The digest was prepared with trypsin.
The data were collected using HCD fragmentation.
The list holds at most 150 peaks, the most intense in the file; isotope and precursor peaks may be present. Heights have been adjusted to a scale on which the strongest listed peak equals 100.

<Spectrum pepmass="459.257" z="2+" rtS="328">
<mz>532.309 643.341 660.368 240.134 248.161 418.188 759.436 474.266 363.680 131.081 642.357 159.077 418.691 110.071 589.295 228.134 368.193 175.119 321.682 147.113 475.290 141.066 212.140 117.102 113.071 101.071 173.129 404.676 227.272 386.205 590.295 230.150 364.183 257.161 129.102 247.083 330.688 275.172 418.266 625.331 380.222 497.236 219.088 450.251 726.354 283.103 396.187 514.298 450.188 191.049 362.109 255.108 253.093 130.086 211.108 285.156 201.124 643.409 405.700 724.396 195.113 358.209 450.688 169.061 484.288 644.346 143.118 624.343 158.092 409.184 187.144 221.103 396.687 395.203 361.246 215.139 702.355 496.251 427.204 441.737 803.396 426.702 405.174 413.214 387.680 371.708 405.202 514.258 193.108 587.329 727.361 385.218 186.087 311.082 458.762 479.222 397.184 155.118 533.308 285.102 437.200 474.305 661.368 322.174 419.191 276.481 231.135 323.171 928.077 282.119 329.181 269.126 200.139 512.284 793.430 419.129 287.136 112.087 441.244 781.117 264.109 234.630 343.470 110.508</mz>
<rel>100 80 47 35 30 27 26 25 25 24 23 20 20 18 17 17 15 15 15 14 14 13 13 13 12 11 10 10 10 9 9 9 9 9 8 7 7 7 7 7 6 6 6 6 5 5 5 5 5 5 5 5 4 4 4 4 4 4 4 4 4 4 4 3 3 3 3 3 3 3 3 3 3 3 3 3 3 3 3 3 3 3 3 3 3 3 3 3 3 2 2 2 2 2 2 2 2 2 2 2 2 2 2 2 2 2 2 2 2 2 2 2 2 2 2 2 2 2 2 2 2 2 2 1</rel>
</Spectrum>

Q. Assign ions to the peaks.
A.
147.113 y1
248.161 y2
361.246 y3
418.266 y4
475.290 y5
532.309 y6
660.368 y7
330.688 y7++
759.436 y8
380.222 y8++
159.077 b2
386.205 b4
129.102 y1-H2O
130.086 y1-NH3
231.135 y2-NH3
514.298 y6-H2O
642.357 y7-H2O
643.341 y7-NH3
321.682 y7-H2O++
322.174 y7-NH3++
371.708 y8-NH3++
141.066 b2-H2O
240.134 b3-H2O
368.193 b4-H2O
131.081 a2
230.150 a3
358.209 a4
450.251 p-H2O++
158.092 internal QG-CO
173.129 internal TV-CO
186.087 internal QG
187.144 internal LT-CO
200.139 internal VQ-CO
201.124 internal TV
215.139 internal LT
228.134 internal VQ
285.156 internal VQG
329.181 internal TVQ
101.071 immonium Q
533.308 y6 M+1
644.346 y7-NH3 M+1
661.368 y7 M+1

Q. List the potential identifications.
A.
  GTVQGGGLTK | 99%